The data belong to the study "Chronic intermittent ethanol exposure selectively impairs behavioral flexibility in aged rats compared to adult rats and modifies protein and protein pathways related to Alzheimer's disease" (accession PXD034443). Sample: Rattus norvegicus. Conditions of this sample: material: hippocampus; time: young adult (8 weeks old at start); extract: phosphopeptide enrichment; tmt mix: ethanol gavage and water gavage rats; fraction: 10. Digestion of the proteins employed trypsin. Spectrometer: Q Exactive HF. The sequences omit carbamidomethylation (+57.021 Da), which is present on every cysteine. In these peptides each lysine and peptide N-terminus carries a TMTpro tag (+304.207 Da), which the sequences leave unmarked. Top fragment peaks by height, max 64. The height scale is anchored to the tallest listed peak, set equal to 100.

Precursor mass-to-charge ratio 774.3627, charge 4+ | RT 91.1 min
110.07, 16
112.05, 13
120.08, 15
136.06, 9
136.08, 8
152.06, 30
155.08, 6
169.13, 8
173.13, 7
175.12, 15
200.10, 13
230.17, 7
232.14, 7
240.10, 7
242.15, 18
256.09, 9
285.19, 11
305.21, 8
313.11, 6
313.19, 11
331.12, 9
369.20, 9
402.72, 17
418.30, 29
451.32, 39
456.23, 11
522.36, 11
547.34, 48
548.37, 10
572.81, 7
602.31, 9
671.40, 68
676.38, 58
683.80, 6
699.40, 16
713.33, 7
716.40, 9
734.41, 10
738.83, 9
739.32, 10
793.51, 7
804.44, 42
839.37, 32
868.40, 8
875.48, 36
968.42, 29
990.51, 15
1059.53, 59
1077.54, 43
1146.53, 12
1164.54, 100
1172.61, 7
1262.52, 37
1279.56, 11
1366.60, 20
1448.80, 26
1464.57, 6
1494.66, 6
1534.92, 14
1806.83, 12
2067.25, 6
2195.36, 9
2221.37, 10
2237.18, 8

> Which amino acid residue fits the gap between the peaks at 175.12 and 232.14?
Observed 57.02, residue mass 57.02, matched to glycine (G).

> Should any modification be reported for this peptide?
Yes. Modification list: phosphorylation on S20.

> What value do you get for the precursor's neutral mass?
The value is 3093.422 Da, the product of (m/z − 1.00728) and 4.

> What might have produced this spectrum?
LEEQADSIAGAIQSDPVEGS(ph)QESHGR
Confidence: confident, 98%
Next best: -

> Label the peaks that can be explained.
110.07 Imm-H, 175.12 y1, 200.10 internal QA, 232.14 y2, 242.15 internal IQ, 305.21 tag ion, 313.11 internal QSD-H2O, 313.19 internal AIQ, 331.12 internal QSD, 369.20 y3, 418.30 b1, 456.23 y4, 547.34 b2, 676.38 b3, 683.80 y13-H3PO4^2, 713.33 y6, 804.44 b4, 839.37 y8-H3PO4, 868.40 y17-H3PO4^2, 875.48 b5, 968.42 y9-H3PO4, 990.51 b6, 1059.53 b7-H2O, 1077.54 b7, 1164.54 y11-H3PO4, 1172.61 b8-H2O, 1262.52 y11, 1279.56 y12-H3PO4, 1366.60 y13-H3PO4, 1464.57 y13, 1494.66 y14-H3PO4, 1806.83 y18-H3PO4

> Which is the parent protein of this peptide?
Receptor-type tyrosine-protein phosphatase N2 (Ptprn2, Q63475), residues 321 to 346.